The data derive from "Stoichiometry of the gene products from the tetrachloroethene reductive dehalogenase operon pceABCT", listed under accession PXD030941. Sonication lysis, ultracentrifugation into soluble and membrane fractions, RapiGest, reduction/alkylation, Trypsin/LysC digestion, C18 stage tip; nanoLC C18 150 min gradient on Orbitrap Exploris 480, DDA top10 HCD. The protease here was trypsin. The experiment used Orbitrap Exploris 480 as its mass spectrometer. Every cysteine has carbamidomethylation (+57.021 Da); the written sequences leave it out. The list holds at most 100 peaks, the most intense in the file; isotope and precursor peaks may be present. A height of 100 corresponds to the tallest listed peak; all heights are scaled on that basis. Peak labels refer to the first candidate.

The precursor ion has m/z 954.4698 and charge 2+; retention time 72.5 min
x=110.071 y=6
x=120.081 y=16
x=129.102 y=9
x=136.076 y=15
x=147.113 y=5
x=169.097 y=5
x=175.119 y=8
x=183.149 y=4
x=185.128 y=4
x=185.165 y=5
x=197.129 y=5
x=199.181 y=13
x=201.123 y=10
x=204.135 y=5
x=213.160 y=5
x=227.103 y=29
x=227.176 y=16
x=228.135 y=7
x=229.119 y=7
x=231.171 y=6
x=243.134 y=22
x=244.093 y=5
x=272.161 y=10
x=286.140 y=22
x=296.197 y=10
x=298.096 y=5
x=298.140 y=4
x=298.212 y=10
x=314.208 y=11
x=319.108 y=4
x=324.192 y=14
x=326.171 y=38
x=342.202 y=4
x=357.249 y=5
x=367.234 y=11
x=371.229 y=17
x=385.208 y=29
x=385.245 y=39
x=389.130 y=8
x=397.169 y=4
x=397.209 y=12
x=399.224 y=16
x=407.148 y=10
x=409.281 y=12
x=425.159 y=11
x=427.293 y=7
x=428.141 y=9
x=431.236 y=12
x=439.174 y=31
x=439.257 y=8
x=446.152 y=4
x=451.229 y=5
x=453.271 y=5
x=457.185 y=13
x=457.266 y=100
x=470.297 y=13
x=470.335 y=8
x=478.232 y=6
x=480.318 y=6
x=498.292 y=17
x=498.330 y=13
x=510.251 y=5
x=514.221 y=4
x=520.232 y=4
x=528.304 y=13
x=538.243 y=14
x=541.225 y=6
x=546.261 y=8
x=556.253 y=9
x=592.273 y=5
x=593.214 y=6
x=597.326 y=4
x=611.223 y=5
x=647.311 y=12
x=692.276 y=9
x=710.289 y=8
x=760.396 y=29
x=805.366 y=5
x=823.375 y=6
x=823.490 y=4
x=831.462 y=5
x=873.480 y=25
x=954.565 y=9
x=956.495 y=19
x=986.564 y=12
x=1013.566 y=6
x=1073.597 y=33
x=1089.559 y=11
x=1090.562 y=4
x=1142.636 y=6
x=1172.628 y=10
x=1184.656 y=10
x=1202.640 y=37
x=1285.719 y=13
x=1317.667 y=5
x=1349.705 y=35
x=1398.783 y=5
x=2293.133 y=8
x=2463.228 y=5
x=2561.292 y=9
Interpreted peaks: 175.119 -> y1 +R; 431.236 -> y4 +AQG; 546.261 -> y5 +D; 647.311 -> y6 +T; 760.396 -> y7 +L; 873.480 -> y8 +I; 986.564 -> y9 +L; 1073.597 -> y10 +S; 1202.640 -> y11 +E; 1349.705 -> y12 +F; 244.093 -> b2 +EN; 446.152 -> b4 +SD; 428.141 -> b4-H2O; 541.225 -> b5-H2O; 296.197 -> internal SLI-H2O; 314.208 -> internal SLI; 427.293 -> internal SLIL; 120.081 -> Imm-F
ID: ENSDLFESLILTDAQGR
Estimated confidence: 99%
Modifications: none | Theoretical neutral mass: 1906.9272 Da | Precursor mass error: -1.1 ppm | Share of listed intensity explained: 23% | Backbone bonds with an ion: 12 of 16 | Neutral mass: 1906.925 Da | Residues whose order the peaks leave open: E1-N2, S3-D4, A14-G16